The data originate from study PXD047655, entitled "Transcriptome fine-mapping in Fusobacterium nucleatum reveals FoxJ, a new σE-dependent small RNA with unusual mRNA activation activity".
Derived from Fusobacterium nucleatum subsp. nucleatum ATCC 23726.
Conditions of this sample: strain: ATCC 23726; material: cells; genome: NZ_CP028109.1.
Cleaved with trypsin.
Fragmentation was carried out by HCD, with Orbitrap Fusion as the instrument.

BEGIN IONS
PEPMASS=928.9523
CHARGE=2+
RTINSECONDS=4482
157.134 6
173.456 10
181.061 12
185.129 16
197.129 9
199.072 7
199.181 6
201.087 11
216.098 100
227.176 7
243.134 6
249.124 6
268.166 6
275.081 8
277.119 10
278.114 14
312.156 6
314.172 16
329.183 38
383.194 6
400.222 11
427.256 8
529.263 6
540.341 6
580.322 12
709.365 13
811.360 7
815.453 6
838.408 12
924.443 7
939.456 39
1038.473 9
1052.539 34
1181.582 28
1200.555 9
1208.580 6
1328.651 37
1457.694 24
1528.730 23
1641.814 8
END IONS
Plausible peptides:
1. SQLAEFEITEENYRK: 0.99
Formula: C81H125N21O29
Backbone bonds with an ion: 10 of 14
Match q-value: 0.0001
Organism: Fusobacterium nucleatum
Neutral mass: 1855.890 Da
Ion assignments: [(216.098, "b2"), (939.456, "y7"), (329.183, "b3"), (1328.651, "y10"), (1052.539, "y8"), (1181.582, "y9"), (1457.694, "y11"), (1528.730, "y12"), (314.172, "LAE internal"), (185.129, "LA internal"), (278.114, "NY internal"), (709.365, "y5"), (580.322, "y4"), (838.408, "y6"), (400.222, "b4"), (201.087, "AE internal"), (277.119, "EF internal"), (1641.814, "y13"), (199.072, "b2-NH3"), (243.134, "EI internal"), (249.124, "EF-CO internal"), (312.156, "b3-NH3"), (383.194, "b4-NH3"), (529.263, "b5"), (157.134, "LA-CO internal")]